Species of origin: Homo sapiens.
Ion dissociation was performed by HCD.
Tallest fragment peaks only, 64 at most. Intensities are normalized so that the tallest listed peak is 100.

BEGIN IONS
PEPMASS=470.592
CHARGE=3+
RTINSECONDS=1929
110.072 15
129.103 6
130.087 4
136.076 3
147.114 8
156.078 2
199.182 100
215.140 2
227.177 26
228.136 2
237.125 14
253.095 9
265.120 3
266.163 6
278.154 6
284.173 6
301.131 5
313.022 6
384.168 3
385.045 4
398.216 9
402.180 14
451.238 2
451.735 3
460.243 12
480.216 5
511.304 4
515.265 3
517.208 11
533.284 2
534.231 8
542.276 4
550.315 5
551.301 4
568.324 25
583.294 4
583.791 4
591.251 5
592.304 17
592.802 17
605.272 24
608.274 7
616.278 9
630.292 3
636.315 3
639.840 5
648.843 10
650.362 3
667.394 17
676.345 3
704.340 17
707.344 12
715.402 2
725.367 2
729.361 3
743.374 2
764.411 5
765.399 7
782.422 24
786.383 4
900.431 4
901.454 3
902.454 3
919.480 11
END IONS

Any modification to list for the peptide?
Nope.

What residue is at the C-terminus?
Lysine (K).

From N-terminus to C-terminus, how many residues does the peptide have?
12 residues.

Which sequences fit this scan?
1. ILTYHDVGLNHK (secure)

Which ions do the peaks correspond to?
110.072 -> imm(H), 129.103 -> y1-H2O, 130.087 -> y1-NH3, 136.076 -> imm(Y), 147.114 -> y1, 199.182 -> a2, 215.140 -> int. LT, 227.177 -> b2, 228.136 -> int. LN, 237.125 -> int. TY-CO, 253.095 -> int. HD, 265.120 -> int. TY, 266.163 -> y2-H2O, 284.173 -> y2, 301.131 -> int. YH, 384.168 -> int. TYH-H2O, 398.216 -> y3, 402.180 -> int. TYH, 451.238 -> y8-H2O++, 451.735 -> y8-NH3++, 460.243 -> y8++, 511.304 -> y4, 515.265 -> int. LTYH, 517.208 -> int. TYHD, 551.301 -> y5-NH3, 568.324 -> y5, 583.294 -> y10-H2O++, 583.791 -> y10-NH3++, 592.304 -> y10++, 592.802 -> y10++ M+1, 639.840 -> y11-H2O++, 648.843 -> y11++, 650.362 -> y6-NH3, 667.394 -> y6, 725.367 -> b6-H2O, 743.374 -> b6, 764.411 -> y7-H2O, 765.399 -> y7-NH3, 782.422 -> y7, 902.454 -> y8-NH3, 919.480 -> y8

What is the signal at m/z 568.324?
The signal at m/z 568.324 is annotated y5: the last 5 residues (GLNHK), charge 1+.

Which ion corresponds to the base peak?
Ion a2 is the peak at m/z 199.182: the first 2 residues (IL), charge 1+, minus CO.